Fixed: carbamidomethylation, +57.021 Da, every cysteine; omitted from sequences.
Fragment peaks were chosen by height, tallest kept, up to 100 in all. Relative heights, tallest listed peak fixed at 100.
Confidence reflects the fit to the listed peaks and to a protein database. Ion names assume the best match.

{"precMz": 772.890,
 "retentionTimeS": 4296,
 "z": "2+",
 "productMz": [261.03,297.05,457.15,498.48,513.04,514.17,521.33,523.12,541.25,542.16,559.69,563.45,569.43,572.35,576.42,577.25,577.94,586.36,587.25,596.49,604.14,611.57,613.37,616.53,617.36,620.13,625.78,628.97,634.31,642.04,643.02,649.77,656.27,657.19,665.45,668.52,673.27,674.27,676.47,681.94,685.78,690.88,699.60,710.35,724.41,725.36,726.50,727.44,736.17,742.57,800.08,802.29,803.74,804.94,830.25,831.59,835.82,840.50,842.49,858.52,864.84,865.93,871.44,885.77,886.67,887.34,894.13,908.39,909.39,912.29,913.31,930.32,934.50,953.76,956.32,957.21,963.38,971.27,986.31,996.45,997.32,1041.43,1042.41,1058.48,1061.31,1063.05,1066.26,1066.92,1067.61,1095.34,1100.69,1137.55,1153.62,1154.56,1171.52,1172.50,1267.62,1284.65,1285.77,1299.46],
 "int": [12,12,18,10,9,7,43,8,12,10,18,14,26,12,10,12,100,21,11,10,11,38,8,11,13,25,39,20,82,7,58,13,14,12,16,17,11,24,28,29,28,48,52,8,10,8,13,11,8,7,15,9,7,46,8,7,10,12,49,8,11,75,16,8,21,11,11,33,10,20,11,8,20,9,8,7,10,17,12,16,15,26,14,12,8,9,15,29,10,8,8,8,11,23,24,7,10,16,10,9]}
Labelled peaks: 643.02 [b11²⁺]; 699.60 [b12²⁺]; 1041.43 [b9-NH3]; 1171.52 [b10]; 674.27 [b6]; 1154.56 [b10-NH3]; 1284.65 [b11]; 871.44 [y7]; 656.27 [b6-H2O]; 1042.41 [b9-NH3+i]; 261.03 [y2]; 541.25 [b5-H2O]; 1058.48 [b9]; 297.05 [b3-NH3]; 616.53 [y10²⁺]; 1153.62 [b10-H2O]; 1267.62 [b11-NH3]; 1285.77 [b11+i]; 802.29 [b7]; 1100.69 [y9]; 930.32 [b8]; 1172.50 [b10+i]
Ranked matches:
* QGQMNDKQQLLLE | secure, 99%
PTMs: none
Chemical formula: C64H109N19O23S
Monoisotopic mass: 1543.7664 Da
Share of listed intensity explained: 21%
Bond coverage: 9 of 12
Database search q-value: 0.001
Organism: Schizosaccharomyces pombe
Precursor neutral mass: 1543.765 Da
Residues whose order the peaks leave open: Q1-Q3, N5-D6

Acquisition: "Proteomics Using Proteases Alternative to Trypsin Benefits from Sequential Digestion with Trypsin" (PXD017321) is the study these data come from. Species: Schizosaccharomyces pombe OY26. Experimental condition: strain: oy26; material: whole cell lysate; extract: in-gel digest with GluC. Peptides were generated by digestion with Glu-C. Mass spectrometer: LTQ Orbitrap Elite. Fragmentation method: CID. Fragment tolerance: 0.5 m/z.